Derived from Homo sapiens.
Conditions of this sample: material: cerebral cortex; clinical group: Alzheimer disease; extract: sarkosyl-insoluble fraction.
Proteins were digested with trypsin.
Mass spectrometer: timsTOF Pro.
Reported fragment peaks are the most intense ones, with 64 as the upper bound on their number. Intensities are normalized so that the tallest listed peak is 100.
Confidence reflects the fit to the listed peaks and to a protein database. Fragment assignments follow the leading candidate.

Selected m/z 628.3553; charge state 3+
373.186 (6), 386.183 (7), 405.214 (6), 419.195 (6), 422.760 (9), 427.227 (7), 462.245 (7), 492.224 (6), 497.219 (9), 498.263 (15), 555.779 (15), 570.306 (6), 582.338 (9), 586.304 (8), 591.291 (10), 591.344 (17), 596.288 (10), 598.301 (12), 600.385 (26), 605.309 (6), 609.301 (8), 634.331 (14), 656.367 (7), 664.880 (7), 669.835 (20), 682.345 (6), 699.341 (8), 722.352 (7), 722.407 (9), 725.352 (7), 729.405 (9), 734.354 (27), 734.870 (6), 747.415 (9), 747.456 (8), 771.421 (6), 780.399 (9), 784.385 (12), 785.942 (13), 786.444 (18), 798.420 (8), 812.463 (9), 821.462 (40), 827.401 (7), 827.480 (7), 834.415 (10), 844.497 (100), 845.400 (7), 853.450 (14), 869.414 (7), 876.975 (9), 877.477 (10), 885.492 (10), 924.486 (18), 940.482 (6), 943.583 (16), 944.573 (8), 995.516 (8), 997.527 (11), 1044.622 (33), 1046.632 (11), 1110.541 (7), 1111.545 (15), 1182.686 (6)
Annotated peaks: 600.39 = y5, 747.46 = y6, 844.50 = y7, 422.76 = y7^2, 943.58 = y8, 1044.62 = y9, 591.34 = y10^2, 664.88 = y11^2, 729.41 = y12^2, 785.94 = y13^2, 821.46 = y14^2, 885.49 = y15^2, 940.48 = b8, 827.48 = y7-NH3, 582.34 = y10-H2O^2, 656.37 = y11-NH3^2, 812.46 = y14-H2O^2, 876.98 = y15-NH3^2, 373.19 = int. PFQ, 386.18 = int. FHT, 786.44 = y13^2 iso1, 877.48 = y15-NH3^2 iso1
Best hit: LQALEFHTVPFQLLAR
Probability: 99%
Molecular formula: C89H139N23O22
Error: -1.3 ppm
Cleavages seen: 11 of 15
Order taken from the database: Q12-R16